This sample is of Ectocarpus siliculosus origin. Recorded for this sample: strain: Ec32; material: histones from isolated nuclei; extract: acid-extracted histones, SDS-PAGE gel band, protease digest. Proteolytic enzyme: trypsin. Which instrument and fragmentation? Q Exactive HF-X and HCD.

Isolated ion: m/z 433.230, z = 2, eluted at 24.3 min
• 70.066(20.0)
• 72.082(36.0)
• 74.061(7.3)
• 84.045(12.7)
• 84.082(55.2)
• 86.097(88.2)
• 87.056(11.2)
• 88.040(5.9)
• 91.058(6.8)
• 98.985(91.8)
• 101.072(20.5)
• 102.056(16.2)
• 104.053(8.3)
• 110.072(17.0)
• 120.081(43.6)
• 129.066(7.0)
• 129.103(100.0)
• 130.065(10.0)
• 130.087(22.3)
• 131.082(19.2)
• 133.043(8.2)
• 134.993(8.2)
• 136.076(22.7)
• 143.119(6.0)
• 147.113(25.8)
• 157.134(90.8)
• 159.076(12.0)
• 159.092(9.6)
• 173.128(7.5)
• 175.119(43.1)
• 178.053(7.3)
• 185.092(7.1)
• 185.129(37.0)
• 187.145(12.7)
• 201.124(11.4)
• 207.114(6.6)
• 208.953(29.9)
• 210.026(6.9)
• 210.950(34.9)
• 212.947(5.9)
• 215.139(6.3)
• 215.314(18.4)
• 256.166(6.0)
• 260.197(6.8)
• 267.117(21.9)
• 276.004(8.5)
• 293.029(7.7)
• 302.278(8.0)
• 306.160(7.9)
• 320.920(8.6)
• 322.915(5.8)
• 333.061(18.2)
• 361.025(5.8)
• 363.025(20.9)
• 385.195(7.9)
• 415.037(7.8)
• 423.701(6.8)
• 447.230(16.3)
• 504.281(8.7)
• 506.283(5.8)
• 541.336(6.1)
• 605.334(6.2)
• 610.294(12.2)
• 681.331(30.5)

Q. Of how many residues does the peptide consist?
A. It has 8 residues.

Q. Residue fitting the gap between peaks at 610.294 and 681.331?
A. The spacing comes out at 71.037. That corresponds to alanine (A), residue mass 71.037.

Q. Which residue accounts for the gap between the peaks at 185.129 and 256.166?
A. The observed gap, 71.037, agrees with the residue mass of alanine (A), 71.037.

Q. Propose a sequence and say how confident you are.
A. AIAYGNTR
Assignment confidence: probable

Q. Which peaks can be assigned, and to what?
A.
mz,ion
175.119,y(1)
447.230,y(4)
610.294,y(5)
681.331,y(6)
185.129,b(2)
256.166,b(3)
157.134,a(2)
74.061,imm. T
86.097,imm. L/I
87.056,imm. N
136.076,imm. Y